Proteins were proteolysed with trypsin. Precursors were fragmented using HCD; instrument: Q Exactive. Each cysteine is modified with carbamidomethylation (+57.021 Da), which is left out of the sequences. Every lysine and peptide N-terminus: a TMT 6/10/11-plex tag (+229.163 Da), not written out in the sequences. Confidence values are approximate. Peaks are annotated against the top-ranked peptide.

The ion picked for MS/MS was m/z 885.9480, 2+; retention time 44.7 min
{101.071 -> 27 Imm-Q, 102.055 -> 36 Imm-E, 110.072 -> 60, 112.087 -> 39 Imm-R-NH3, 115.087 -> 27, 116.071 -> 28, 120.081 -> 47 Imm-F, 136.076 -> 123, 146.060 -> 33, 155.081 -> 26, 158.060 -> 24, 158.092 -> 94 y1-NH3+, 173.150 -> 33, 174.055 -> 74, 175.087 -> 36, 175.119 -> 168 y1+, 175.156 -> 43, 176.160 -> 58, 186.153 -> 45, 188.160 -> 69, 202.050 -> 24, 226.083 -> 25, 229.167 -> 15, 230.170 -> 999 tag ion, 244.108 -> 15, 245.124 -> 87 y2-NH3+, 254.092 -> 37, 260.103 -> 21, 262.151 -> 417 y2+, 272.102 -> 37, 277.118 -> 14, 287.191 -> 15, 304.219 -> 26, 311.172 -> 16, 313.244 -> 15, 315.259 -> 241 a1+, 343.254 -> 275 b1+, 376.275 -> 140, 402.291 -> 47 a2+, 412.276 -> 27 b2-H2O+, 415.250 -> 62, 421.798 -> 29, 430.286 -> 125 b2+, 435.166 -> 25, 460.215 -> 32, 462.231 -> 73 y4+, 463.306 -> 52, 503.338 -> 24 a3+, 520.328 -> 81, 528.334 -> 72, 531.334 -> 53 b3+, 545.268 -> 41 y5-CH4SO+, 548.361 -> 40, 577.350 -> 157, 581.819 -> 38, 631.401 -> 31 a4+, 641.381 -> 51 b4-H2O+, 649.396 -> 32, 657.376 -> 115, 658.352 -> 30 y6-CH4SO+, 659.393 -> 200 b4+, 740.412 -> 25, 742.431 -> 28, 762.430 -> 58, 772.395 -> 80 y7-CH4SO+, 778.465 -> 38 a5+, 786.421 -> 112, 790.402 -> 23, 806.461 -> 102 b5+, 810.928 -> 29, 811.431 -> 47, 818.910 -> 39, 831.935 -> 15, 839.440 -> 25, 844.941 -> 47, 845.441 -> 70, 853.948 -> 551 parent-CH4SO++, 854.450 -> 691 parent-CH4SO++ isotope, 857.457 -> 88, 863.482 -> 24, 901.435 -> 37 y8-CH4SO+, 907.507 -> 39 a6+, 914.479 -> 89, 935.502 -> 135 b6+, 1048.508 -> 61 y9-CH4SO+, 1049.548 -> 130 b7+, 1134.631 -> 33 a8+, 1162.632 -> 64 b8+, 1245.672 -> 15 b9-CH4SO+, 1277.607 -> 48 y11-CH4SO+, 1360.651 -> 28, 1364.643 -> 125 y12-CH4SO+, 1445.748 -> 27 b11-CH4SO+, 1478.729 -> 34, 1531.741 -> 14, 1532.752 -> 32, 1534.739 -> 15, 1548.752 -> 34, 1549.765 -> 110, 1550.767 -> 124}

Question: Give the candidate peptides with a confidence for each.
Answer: LSTQFENLM[Oxidation]AESR
How sure: near certain, 99%
Close rivals: nothing close

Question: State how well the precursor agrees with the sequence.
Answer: The calculated m/z equals 885.9483; accordingly, the error equals -0.4 ppm.

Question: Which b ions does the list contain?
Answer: b1, b2, b3, b4, b5, b6, b7 and b8.

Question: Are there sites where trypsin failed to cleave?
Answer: The peptide contains none.